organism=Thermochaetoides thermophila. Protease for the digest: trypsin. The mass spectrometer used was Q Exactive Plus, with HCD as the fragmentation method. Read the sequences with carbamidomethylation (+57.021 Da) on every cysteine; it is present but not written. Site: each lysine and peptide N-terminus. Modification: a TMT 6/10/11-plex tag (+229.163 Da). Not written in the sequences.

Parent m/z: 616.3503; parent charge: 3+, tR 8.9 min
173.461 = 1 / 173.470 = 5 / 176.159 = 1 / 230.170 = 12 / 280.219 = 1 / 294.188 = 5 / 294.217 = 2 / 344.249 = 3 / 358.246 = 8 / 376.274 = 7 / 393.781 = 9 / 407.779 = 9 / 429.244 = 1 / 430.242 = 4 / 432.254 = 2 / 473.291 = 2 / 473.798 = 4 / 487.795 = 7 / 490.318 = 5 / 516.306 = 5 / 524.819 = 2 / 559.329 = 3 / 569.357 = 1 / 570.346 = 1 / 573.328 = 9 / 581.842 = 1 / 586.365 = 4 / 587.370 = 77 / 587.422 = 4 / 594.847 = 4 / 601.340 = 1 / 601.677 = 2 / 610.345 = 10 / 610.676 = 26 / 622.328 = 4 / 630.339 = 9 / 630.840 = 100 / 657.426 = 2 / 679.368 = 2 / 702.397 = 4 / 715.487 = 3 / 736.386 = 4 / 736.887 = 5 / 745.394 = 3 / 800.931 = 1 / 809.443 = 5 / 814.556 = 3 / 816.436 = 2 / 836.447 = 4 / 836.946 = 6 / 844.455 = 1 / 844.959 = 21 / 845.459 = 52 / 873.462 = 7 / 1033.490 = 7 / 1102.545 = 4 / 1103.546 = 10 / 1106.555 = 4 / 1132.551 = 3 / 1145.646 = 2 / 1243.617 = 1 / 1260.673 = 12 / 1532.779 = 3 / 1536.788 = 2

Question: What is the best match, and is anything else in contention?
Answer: KQVCGNDPNK
Match probability: 99%
Other candidates: -

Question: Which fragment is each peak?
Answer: 376.274 [y1], 490.318 [y2], 587.370 [y3], 294.188 [y3 2+], 702.397 [y4], 816.436 [y5], 873.462 [y6], 1033.490 [y7], 1132.551 [y8], 587.422 [b1], 294.217 [b1 2+], 715.487 [b2], 358.246 [b2 2+], 814.556 [b3], 407.779 [b3 2+], 487.795 [b4 2+], 516.306 [b5 2+], 1145.646 [b6], 573.328 [b6 2+], 1260.673 [b7], 630.840 [b7 2+], 679.368 [b8 2+], 736.386 [b9 2+], 473.291 [y2-NH3], 569.357 [y3-H2O], 570.346 [y3-NH3], 622.328 [b7-NH3 2+], 610.345 [prec-H2O 3+], 610.676 [prec-NH3 3+], 230.170 [intact tag], 736.887 [b9 2+ 13C]